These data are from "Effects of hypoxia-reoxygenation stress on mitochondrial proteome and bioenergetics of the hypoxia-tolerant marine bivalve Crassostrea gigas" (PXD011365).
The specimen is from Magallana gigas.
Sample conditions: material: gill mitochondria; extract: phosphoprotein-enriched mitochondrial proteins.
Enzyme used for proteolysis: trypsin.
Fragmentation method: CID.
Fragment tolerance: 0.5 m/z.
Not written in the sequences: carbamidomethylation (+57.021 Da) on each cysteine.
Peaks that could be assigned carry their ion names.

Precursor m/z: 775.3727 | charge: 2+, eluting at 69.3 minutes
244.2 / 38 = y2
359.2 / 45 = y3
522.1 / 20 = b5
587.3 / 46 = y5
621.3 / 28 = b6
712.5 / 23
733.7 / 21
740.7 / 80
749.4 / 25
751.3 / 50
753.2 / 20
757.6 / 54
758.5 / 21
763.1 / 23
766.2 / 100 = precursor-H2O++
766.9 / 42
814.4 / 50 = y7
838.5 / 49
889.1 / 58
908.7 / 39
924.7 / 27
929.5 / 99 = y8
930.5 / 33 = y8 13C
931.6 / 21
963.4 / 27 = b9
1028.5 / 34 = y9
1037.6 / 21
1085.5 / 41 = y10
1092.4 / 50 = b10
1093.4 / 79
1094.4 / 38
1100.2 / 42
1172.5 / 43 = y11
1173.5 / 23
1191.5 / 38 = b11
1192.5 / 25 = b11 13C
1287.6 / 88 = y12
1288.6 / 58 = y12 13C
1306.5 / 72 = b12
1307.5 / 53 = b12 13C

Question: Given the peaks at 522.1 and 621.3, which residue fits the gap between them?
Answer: It works out to 99.2, which fits valine (V) (residue mass 99.1).

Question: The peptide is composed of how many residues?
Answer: 14 amino acid residues.

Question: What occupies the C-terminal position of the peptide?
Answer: Lysine [K].

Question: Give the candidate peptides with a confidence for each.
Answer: YVDSGVDNIEVDPK
Match probability: 0.99